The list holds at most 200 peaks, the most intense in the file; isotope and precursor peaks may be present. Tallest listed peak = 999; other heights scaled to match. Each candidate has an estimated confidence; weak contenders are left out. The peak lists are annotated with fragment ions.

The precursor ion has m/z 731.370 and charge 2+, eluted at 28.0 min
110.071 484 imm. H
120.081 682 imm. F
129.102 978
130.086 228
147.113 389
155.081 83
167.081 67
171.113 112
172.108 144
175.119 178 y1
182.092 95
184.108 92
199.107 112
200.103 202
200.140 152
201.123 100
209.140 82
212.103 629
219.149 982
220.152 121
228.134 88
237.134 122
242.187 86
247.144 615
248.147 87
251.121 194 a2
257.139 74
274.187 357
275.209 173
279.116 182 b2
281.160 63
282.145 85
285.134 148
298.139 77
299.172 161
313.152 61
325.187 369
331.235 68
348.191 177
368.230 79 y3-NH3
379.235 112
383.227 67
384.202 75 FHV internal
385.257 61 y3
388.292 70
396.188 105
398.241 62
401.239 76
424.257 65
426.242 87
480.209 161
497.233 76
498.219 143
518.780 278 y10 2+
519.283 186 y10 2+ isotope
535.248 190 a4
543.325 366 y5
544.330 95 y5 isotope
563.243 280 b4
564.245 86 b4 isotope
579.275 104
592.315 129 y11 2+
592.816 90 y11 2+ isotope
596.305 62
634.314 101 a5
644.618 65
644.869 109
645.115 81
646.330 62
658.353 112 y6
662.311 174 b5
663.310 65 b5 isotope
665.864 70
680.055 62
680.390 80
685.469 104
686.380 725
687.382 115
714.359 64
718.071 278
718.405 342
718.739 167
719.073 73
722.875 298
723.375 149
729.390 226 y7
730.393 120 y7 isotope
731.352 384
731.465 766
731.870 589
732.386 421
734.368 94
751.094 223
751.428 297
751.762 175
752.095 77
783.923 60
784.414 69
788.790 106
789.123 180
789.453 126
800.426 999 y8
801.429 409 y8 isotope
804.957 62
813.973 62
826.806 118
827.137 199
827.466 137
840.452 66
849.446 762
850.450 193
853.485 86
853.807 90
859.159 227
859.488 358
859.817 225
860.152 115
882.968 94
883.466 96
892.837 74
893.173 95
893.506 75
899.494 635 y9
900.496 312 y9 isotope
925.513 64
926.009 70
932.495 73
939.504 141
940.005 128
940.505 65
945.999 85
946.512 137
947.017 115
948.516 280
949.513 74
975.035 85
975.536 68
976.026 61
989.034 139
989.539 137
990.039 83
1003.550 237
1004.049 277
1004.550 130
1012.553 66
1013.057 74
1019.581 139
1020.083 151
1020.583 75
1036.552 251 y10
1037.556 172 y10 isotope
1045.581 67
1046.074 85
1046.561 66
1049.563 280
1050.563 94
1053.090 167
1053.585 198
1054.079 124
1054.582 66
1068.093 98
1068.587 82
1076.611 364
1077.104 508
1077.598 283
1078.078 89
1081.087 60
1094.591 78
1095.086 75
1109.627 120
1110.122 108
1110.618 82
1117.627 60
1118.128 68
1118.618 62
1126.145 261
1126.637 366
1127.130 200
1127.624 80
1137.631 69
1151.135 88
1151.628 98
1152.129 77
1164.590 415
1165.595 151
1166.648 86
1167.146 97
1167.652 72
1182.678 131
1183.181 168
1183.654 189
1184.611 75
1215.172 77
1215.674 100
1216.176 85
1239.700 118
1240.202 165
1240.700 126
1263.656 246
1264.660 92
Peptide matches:
1. MFFHVAADGTPIR: near certain
PTMs: none; Bonds covered: 9 of 12; Source protein: N-acylglucosamine 2-epimerase (Amuc_1947, B2UNP4); Protein positions: 101-113; Organism: Akkermansia muciniphila; Measured neutral mass: 1460.725 Da

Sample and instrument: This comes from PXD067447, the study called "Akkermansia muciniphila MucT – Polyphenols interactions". The origin of the sample is Akkermansia muciniphila ATCC BAA-835. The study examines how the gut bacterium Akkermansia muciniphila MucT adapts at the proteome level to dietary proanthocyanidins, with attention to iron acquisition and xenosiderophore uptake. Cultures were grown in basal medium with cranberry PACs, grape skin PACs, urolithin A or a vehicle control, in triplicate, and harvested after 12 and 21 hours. Sample details: strain: MucT (ATCC BAA-835); material: cells; medium: basal medium; treatment: vehicle control; time: 21 h. Proteins were subjected to digestion with trypsin. Measured on Orbitrap Exploris 480 (HCD).